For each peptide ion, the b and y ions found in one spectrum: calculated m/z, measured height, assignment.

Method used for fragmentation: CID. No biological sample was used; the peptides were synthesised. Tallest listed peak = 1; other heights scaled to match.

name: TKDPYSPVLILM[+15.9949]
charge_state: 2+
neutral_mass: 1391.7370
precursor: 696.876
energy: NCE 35
peak_list:
- [230.150, 0.07, "b2"]
- [279.137, 0.48, "y2"]
- [345.177, 0.09, "b3"]
- [392.221, 0.19, "y3"]
- [395.193, 0.06, "b7++"]
- [442.230, 0.01, "b4"]
- [501.269, 0.02, "b9++"]
- [505.305, 0.19, "y4"]
- [557.811, 0.14, "b10++"]
- [604.374, 0.03, "y5"]
- [605.293, 0.37, "b5"]
- [614.353, 0.22, "b11++"]
- [646.352, 0.04, "y11++"]
- [692.325, 0.01, "b6"]
- [701.427, 0.01, "y6"]
- [788.459, 0.33, "y7"]
- [789.378, 0.13, "b7"]
- [888.446, 0.26, "b8"]
- [951.522, 0.02, "y8"]
- [1001.530, 0.45, "b9"]
- [1048.575, 0.17, "y9"]
- [1114.614, 1.00, "b10"]
- [1163.602, 0.37, "y10"]
- [1227.698, 0.46, "b11"]
- [1291.697, 0.01, "y11"]

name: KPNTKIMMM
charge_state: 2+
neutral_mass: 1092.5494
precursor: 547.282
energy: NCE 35
peak_list:
- [221.126, 0.01, "b4++"]
- [226.155, 0.06, "b2"]
- [281.099, 0.19, "y2"]
- [285.174, 0.02, "b5++"]
- [327.163, 0.01, "y5++"]
- [340.198, 0.02, "b3"]
- [377.687, 0.02, "y6++"]
- [407.236, 0.13, "b7++"]
- [412.139, 0.05, "y3"]
- [434.708, 1.00, "y7++"]
- [441.246, 0.10, "b4"]
- [472.756, 0.62, "b8++"]
- [483.234, 0.22, "y8++"]
- [525.223, 0.13, "y4"]
- [569.341, 0.07, "b5"]
- [653.318, 0.03, "y5"]
- [682.425, 0.17, "b6"]
- [754.366, 0.05, "y6"]
- [813.465, 0.26, "b7"]
- [868.409, 0.08, "y7"]
- [944.506, 0.17, "b8"]
- [965.462, 0.22, "y8"]

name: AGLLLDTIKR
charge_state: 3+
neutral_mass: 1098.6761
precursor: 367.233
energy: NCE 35
peak_list:
- [129.066, 0.07, "b2"]
- [175.119, 0.01, "y1"]
- [208.653, 0.01, "y3++"]
- [242.150, 0.17, "b3"]
- [259.176, 0.07, "y4++"]
- [303.214, 0.02, "y2"]
- [316.690, 0.06, "y5++"]
- [355.234, 0.10, "b4"]
- [373.232, 0.24, "y6++"]
- [416.298, 0.01, "y3"]
- [429.774, 0.81, "y7++"]
- [468.318, 0.01, "b5"]
- [486.316, 1.00, "y8++"]
- [514.827, 0.41, "y9++"]
- [517.346, 0.04, "y4"]
- [583.345, 0.01, "b6"]
- [632.373, 0.02, "y5"]
- [684.393, 0.01, "b7"]
- [745.457, 0.01, "y6"]
- [797.477, 0.01, "b8"]
- [858.541, 0.01, "y7"]

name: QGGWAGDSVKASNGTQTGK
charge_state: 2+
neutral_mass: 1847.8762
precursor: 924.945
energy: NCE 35
peak_list:
- [305.182, 0.22, "y3"]
- [429.188, 0.04, "b4"]
- [432.215, 0.03, "y9++"]
- [433.241, 0.04, "y4"]
- [496.262, 0.03, "y10++"]
- [500.225, 0.02, "b5"]
- [529.257, 0.03, "b11++"]
- [534.288, 0.08, "y5"]
- [557.247, 0.04, "b6"]
- [589.312, 0.08, "y12++"]
- [591.310, 0.28, "y6"]
- [629.794, 0.07, "b13++"]
- [672.274, 0.20, "b7"]
- [705.353, 0.21, "y7"]
- [710.855, 0.36, "y15++"]
- [759.306, 0.05, "b8"]
- [792.385, 0.58, "y8"]
- [803.895, 0.37, "y16++"]
- [823.382, 0.39, "b17++"]
- [832.405, 0.10, "y17++"]
- [851.893, 0.21, "b18++"]
- [858.374, 0.10, "b9"]
- [863.422, 1.00, "y9"]
- [986.469, 0.08, "b10"]
- [991.517, 0.69, "y10"]
- [1057.506, 0.08, "b11"]
- [1090.585, 0.28, "y11"]
- [1144.538, 0.06, "b12"]
- [1177.617, 1.00, "y12"]
- [1258.581, 0.08, "b13"]
- [1292.644, 0.06, "y13"]
- [1315.603, 0.04, "b14"]
- [1349.666, 0.33, "y14"]
- [1420.703, 0.20, "y15"]
- [1544.709, 0.02, "b16"]
- [1606.782, 0.01, "y16"]
- [1645.756, 0.03, "b17"]
- [1702.778, 0.01, "b18"]

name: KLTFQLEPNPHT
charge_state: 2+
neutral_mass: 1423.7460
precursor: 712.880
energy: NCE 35
peak_list:
- [242.186, 0.04, "b2"]
- [257.124, 0.03, "y2"]
- [343.234, 0.17, "b3"]
- [354.177, 0.15, "y3"]
- [366.226, 0.01, "b6++"]
- [404.203, 0.01, "y7++"]
- [468.220, 0.03, "y4"]
- [468.233, 0.03, "y8++"]
- [479.274, 0.02, "b8++"]
- [490.302, 0.07, "b4"]
- [536.295, 0.02, "b9++"]
- [541.767, 0.02, "y9++"]
- [565.273, 0.45, "y5"]
- [592.291, 0.04, "y10++"]
- [618.361, 0.11, "b5"]
- [648.833, 0.07, "y11++"]
- [653.351, 1.00, "b11++"]
- [694.315, 0.52, "y6"]
- [731.445, 0.15, "b6"]
- [807.400, 0.15, "y7"]
- [860.488, 0.58, "b7"]
- [935.458, 0.08, "y8"]
- [957.540, 0.04, "b8"]
- [1071.583, 0.43, "b9"]
- [1082.526, 0.45, "y9"]
- [1168.636, 0.06, "b10"]
- [1183.574, 0.14, "y10"]
- [1296.658, 0.06, "y11"]
- [1305.695, 0.01, "b11"]

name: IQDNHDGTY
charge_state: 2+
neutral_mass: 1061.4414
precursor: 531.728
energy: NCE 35
peak_list:
- [182.081, 0.13, "y1"]
- [242.150, 0.25, "b2"]
- [283.129, 0.04, "y2"]
- [296.622, 0.01, "y5++"]
- [340.150, 0.02, "y3"]
- [353.643, 0.01, "y6++"]
- [357.177, 0.04, "b3"]
- [362.156, 0.01, "b6++"]
- [390.667, 0.01, "b7++"]
- [411.157, 0.01, "y7++"]
- [441.191, 0.12, "b8++"]
- [455.177, 0.02, "y4"]
- [471.220, 0.01, "b4"]
- [475.186, 0.16, "y8++"]
- [592.236, 0.03, "y5"]
- [608.279, 0.07, "b5"]
- [706.279, 0.08, "y6"]
- [723.306, 0.06, "b6"]
- [780.327, 0.07, "b7"]
- [821.306, 1.00, "y7"]
- [881.375, 0.33, "b8"]
- [949.365, 0.11, "y8"]

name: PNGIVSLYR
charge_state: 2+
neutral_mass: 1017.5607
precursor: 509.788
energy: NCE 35
peak_list:
- [175.119, 0.05, "y1"]
- [212.103, 0.16, "b2"]
- [269.124, 0.13, "b3"]
- [319.187, 0.01, "y5++"]
- [338.182, 0.12, "y2"]
- [375.729, 0.04, "y6++"]
- [382.208, 0.33, "b4"]
- [404.240, 0.01, "y7++"]
- [451.266, 0.11, "y3"]
- [461.261, 0.02, "y8++"]
- [481.277, 0.33, "b5"]
- [538.298, 0.46, "y4"]
- [568.309, 0.04, "b6"]
- [637.367, 1.00, "y5"]
- [681.393, 0.04, "b7"]
- [750.451, 0.13, "y6"]
- [807.472, 0.49, "y7"]
- [844.456, 0.02, "b8"]
- [921.515, 0.13, "y8"]

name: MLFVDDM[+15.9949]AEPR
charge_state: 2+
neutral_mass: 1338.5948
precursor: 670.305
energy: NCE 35
peak_list:
- [245.132, 0.16, "b2"]
- [272.172, 0.82, "y2"]
- [310.147, 0.03, "y5++"]
- [392.200, 0.50, "b3"]
- [401.214, 0.14, "y3"]
- [425.174, 0.13, "y7++"]
- [472.251, 0.12, "y4"]
- [474.708, 0.03, "y8++"]
- [491.269, 0.17, "b4"]
- [548.242, 0.85, "y9++"]
- [604.784, 0.13, "y10++"]
- [606.296, 0.23, "b5"]
- [619.287, 0.16, "y5"]
- [721.323, 0.08, "b6"]
- [734.314, 0.20, "y6"]
- [849.341, 0.88, "y7"]
- [868.358, 0.08, "b7"]
- [939.395, 0.10, "b8"]
- [948.409, 0.54, "y8"]
- [1068.438, 1.00, "b9"]
- [1095.478, 0.63, "y9"]
- [1165.490, 0.05, "b10"]
- [1208.562, 0.03, "y10"]

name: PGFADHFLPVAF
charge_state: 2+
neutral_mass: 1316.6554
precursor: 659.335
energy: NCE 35
peak_list:
- [237.123, 0.05, "y2"]
- [302.150, 0.01, "b3"]
- [313.140, 0.01, "b6++"]
- [336.192, 0.01, "y3"]
- [373.187, 0.01, "b4"]
- [386.674, 0.01, "b7++"]
- [415.732, 0.01, "y7++"]
- [433.245, 0.42, "y4"]
- [443.216, 0.04, "b8++"]
- [488.214, 0.03, "b5"]
- [491.743, 0.19, "b9++"]
- [541.277, 0.47, "b10++"]
- [546.329, 0.05, "y5"]
- [576.795, 1.00, "b11++"]
- [582.298, 0.01, "y10++"]
- [625.273, 0.03, "b6"]
- [693.397, 0.01, "y6"]
- [772.341, 0.08, "b7"]
- [830.456, 0.02, "y7"]
- [885.425, 0.84, "b8"]
- [945.483, 0.01, "y8"]
- [982.478, 0.02, "b9"]
- [1016.520, 0.01, "y9"]
- [1081.547, 0.24, "b10"]
- [1152.584, 0.07, "b11"]
- [1163.588, 0.01, "y10"]
- [1220.610, 0.01, "y11"]